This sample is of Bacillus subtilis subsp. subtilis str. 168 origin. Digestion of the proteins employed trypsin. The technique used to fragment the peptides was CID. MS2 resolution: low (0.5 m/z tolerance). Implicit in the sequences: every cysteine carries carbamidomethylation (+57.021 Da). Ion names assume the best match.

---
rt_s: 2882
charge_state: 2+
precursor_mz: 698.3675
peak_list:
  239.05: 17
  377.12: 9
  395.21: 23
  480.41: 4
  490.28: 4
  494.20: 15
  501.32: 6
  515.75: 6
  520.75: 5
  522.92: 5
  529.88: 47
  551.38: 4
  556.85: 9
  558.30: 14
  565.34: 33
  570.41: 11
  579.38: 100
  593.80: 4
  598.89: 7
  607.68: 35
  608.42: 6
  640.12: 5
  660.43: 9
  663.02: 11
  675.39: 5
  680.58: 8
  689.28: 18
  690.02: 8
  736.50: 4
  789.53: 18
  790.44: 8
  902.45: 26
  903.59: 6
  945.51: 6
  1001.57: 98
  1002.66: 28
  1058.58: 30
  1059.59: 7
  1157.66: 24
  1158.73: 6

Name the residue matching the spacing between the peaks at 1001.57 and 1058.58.
That is a gap of 57.01, so it matches glycine (G) (residue mass 57.02).

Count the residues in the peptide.
The peptide is 13 residues long.

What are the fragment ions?
579.38 b11++, 1001.57 b9, 529.88 b10++, 607.68 y6 or b12++, 1058.58 b10, 1002.66 b9 isotope, 902.45 b8, 1157.66 b11, 395.21 y4, 689.28 p-H2O++, 789.53 b7, 239.05 y2, 494.20 y5, 377.12 y4-H2O, 660.43 b6, 790.44 b7 isotope, 1059.59 b10 isotope, 501.32 b9++, 1158.73 b11 isotope, 903.59 b8 isotope, 522.92 y10-H2O++, 490.28 b4, 736.50 y7

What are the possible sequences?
{"GFERGLELVGVGY": "high"}

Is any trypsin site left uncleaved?
1, located after R4.